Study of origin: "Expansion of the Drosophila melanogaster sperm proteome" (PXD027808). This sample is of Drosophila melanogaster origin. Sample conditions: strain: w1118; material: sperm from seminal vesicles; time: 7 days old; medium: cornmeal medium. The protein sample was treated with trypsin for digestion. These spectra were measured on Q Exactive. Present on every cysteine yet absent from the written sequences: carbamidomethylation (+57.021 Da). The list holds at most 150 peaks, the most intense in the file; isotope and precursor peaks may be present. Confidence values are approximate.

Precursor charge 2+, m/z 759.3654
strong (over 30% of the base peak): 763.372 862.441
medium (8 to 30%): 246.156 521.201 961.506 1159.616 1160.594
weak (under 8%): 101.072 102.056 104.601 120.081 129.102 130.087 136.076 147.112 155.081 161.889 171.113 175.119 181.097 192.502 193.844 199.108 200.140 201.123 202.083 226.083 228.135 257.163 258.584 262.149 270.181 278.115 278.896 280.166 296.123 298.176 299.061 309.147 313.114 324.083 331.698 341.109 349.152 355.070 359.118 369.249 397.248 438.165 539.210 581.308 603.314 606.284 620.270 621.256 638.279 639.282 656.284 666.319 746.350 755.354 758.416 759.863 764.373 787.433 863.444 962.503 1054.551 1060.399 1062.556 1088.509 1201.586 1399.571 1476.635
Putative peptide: ENDPTVVPSAFDAR 0.99
Modified residues: none; Chemical formula: C65H100N18O24; Error: +0.3 ppm; Bond coverage: 8 of 13; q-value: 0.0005; Protein match: Cytochrome c oxidase subunit 5B-like (COX5BL, Q9VMB8); Location: 101-114; Species: Drosophila melanogaster; Observed mass: 1516.716 Da
Labelled peaks: 175.119: y1 | 246.156: y2 | 666.319: y6 | 763.372: y7 | 862.441: y8 | 961.506: y9 | 1062.556: y10 | 1159.616: y11 | 359.118: b3 | 656.284: b6 | 755.354: b7 | 746.350: y7-NH3 | 226.083: b2-H2O | 341.109: b3-H2O | 438.165: b4-H2O | 539.210: b5-H2O | 638.279: b6-H2O | 102.056: a1 | 171.113: int PT-CO | 181.097: int PT-H2O | 199.108: int PT | 201.123: int TV | 280.166: int PTV-H2O | 298.176: int PTV | 120.081: immonium F | 639.282: b6-H2O M+1 | 764.373: y7 M+1 | 863.444: y8 M+1 | 962.503: y9 M+1